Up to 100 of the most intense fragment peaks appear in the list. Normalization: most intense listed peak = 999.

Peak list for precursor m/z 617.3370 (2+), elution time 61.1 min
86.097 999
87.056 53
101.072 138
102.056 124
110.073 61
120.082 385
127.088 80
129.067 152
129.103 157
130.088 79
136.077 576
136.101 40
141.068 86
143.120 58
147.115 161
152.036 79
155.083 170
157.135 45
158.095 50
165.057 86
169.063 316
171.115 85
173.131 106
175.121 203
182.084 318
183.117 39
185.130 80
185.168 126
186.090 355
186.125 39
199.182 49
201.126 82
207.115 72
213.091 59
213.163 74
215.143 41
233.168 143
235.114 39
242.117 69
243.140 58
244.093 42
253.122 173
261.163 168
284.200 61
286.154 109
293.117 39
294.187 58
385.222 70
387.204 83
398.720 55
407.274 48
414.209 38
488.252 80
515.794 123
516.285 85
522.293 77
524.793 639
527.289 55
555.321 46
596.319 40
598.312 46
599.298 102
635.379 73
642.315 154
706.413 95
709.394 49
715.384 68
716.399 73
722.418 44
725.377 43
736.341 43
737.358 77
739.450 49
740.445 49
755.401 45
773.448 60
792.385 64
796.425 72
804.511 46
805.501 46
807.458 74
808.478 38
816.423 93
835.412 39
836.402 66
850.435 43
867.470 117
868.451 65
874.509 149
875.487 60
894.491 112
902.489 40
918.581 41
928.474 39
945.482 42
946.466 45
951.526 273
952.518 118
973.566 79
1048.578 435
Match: GQPGSTALDLFK - firm
Modifications: none
Chemical formula: C55H88N14O18
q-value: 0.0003
Organism: Homo sapiens
Order not shown by the fragments: G1-Q2
Identified fragments:
- 86.097: imm L/I
- 101.072: imm Q
- 120.082: imm F
- 129.103: y1-H2O
- 130.088: y1-NH3
- 147.115: y1
- 158.095: a2
- 169.063: b2-NH3
- 186.090: b2
- 242.117: internal PGS
- 294.187: y2
- 407.274: y3
- 515.794: y10-H2O++
- 516.285: y10-NH3++
- 522.293: y4
- 524.793: y10++
- 527.289: internal PGSTAL
- 635.379: y5
- 706.413: y6
- 807.458: y7
- 894.491: y8
- 951.526: y9
- 1048.578: y10

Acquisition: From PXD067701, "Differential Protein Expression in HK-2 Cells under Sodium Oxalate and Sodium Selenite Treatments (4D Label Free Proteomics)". The specimen is from Homo sapiens. Experimental condition: strain: HK-2; material: cells. Proteolysis was carried out with trypsin. Mass spectrometer: Q Exactive. Fragmentation method: HCD.